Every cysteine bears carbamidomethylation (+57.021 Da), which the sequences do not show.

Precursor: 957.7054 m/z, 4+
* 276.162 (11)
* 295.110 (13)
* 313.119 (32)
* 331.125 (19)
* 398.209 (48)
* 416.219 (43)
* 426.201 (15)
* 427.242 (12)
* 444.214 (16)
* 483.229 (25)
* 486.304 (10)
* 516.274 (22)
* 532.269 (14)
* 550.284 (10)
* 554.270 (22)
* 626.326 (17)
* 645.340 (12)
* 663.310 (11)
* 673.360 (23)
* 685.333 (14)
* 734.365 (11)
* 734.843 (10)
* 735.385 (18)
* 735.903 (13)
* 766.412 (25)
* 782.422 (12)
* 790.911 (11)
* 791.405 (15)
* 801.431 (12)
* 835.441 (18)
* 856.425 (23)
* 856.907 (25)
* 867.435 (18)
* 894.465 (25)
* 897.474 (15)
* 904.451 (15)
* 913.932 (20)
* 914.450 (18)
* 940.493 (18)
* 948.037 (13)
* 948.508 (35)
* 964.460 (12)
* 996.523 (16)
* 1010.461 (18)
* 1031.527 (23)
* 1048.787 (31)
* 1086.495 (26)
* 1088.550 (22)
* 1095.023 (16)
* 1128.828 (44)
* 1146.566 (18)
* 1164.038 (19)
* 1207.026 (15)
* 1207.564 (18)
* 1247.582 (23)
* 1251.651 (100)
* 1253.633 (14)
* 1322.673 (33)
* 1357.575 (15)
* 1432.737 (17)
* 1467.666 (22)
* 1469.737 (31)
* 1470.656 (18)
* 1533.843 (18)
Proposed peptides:
1. EGSGIGAIDSNLDWSHNFTNMLGYTDHQFTELTR with an M+1 precursor (confidence 0.70)
2. EGSGIGAIDSNLDWSHNFTN(deam)MLGYTDHQFTELTR (confidence 0.10)
From protein: Citrate synthase, mitochondrial (CS, O75390)
Position in protein: 223-256
Measured neutral mass: 3826.792 Da (M+1 peak)
Marked peaks (top candidate):
* 276.162 (11) (y2+)
* 295.110 (13) (?)
* 313.119 (32) (b4-H2O+)
* 331.125 (19) (b4+)
* 398.209 (48) (?)
* 416.219 (43) (?)
* 426.201 (15) (b5-H2O+)
* 427.242 (12) (?)
* 444.214 (16) (b5+)
* 483.229 (25) (b6-H2O+)
* 486.304 (10) (?)
* 516.274 (22) (y8++)
* 532.269 (14) (?)
* 550.284 (10) (?)
* 554.270 (22) (?)
* 626.326 (17) (?)
* 645.340 (12) (?)
* 663.310 (11) (?)
* 673.360 (23) (?)
* 685.333 (14) (?)
* 734.365 (11) (?)
* 734.843 (10) (?)
* 735.385 (18) (?)
* 735.903 (13) (?)
* 766.412 (25) (y6+)
* 782.422 (12) (?)
* 790.911 (11) (?)
* 791.405 (15) (?)
* 801.431 (12) (?)
* 835.441 (18) (?)
* 856.425 (23) (y14++)
* 856.907 (25) (?)
* 867.435 (18) (?)
* 894.465 (25) (y7+)
* 897.474 (15) (?)
* 904.451 (15) (?)
* 913.932 (20) (?)
* 914.450 (18) (?)
* 940.493 (18) (?)
* 948.037 (13) (?)
* 948.508 (35) (?)
* 964.460 (12) (?)
* 996.523 (16) (?)
* 1010.461 (18) (?)
* 1031.527 (23) (y8+)
* 1048.787 (31) (?)
* 1086.495 (26) (?)
* 1088.550 (22) (?)
* 1095.023 (16) (?)
* 1128.828 (44) (?)
* 1146.566 (18) (y9+)
* 1164.038 (19) (?)
* 1207.026 (15) (?)
* 1207.564 (18) (?)
* 1247.582 (23) (y10+)
* 1251.651 (100) (?)
* 1253.633 (14) (?)
* 1322.673 (33) (?)
* 1357.575 (15) (?)
* 1432.737 (17) (?)
* 1467.666 (22) (y12+)
* 1469.737 (31) (?)
* 1470.656 (18) (y24++)
* 1533.843 (18) (?)

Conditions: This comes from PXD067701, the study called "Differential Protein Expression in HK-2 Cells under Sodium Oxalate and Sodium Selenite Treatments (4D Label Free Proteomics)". Derived from Homo sapiens. Conditions of this sample: strain: HK-2; material: cells; treatment: sodium oxalate. The protein sample was treated with trypsin for digestion. The spectra come from Q Exactive, and fragmentation was by HCD.